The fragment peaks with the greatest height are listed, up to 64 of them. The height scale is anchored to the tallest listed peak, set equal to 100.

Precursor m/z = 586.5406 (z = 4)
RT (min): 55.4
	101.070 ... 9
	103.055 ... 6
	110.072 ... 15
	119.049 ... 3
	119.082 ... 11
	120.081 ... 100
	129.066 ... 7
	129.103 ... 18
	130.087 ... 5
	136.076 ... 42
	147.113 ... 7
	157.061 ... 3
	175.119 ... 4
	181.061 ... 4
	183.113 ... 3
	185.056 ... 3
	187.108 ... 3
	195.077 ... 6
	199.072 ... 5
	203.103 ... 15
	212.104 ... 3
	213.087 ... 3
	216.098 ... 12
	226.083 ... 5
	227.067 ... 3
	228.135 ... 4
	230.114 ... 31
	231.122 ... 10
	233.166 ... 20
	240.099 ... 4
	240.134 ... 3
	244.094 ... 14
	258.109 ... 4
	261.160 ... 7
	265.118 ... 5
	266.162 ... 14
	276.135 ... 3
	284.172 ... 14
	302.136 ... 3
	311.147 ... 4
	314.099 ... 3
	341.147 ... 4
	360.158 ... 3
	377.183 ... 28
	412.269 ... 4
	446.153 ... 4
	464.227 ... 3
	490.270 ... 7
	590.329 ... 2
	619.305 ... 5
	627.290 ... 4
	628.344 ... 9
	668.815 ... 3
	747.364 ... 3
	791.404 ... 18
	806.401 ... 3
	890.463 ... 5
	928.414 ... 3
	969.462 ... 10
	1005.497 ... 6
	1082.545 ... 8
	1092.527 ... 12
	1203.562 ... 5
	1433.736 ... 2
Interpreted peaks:
147.113,y1 +K
284.172,y2 +H
412.269,y3 +K
628.344,y5 +SE
791.404,y6 +Y
890.463,y7 +V
1005.497,y8 +D
1092.527,y9 +S
230.114,b2 +TQ
377.183,b3 +F
490.270,b4 +I
619.305,b5 +E
747.364,b6 +Q
129.103,y1-H2O
130.087,y1-NH3
266.162,y2-H2O
1203.562,y10-H2O
212.104,b2-H2O
213.087,b2-NH3
360.158,b3-NH3
216.098,NE-CO internal
226.083,NE-H2O internal
228.135,IN internal
233.166,FI-CO internal
240.099,EQ-H2O internal
244.094,NE internal
258.109,EQ internal
261.160,FI internal
276.135,QF internal
302.136,SDV internal
446.153,NESD internal
101.070,immonium Q
110.072,immonium H
120.081,immonium F
136.076,immonium Y
First choice: TQFIEQFINESDVYSEKHK with an M+1 precursor [90%]
Formula: C105H156N26O35
Share of listed intensity explained: 76%
Bonds covered: 13 of 18
Measured neutral mass: 2342.133 Da (M+1 peak)
Order not fixed by the main ion series: T1-Q2, F7-E10, S15-E16

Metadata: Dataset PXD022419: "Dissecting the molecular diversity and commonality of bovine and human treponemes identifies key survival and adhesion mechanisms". The sample: material: cell pellet. Peptides were generated by digestion with trypsin. Instrument = Q Exactive.